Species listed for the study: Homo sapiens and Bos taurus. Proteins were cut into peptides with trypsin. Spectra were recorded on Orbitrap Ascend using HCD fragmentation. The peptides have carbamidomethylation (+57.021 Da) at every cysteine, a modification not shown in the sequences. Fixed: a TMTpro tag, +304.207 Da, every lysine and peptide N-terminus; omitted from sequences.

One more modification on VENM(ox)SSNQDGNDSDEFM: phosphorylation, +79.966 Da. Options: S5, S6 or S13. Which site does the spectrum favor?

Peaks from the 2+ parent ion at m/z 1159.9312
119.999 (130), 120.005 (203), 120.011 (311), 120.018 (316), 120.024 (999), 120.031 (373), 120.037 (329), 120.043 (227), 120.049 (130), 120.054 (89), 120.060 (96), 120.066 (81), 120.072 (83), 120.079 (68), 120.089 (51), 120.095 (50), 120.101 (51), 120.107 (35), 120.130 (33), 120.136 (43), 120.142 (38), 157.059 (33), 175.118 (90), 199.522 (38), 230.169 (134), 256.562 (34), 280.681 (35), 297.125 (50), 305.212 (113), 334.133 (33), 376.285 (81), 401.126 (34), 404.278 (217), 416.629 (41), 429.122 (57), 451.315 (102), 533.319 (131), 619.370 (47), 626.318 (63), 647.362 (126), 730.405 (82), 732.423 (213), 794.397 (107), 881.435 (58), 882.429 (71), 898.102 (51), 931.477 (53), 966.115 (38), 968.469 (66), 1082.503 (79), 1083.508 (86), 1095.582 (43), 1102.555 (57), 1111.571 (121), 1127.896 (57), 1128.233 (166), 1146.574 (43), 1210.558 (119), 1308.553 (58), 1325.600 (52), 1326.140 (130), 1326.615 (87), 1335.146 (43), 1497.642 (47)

Agreement with b6 at 968.469, b7 at 1082.503 and b8 at 1210.558 is found for S13 but not for S6. The ions b6 at 968.469, b7 at 1082.503 and b8 at 1210.558 fit S13 and not S5. The location is S13: VENM(ox)SSNQDGNDS(ph)DEFM.

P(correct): 0.99
Peak annotations:
F immonium	120.079
y2	297.125
cleaved tag	305.212
a1	376.285
b1	404.278
b2	533.319
a3	619.370
b3	647.362
b4-64	730.405
b4	794.397
b5	881.435
b6	968.469
b7	1082.503
b7 iso1	1083.508
b8	1210.558
b9-17	1308.553
b9	1325.600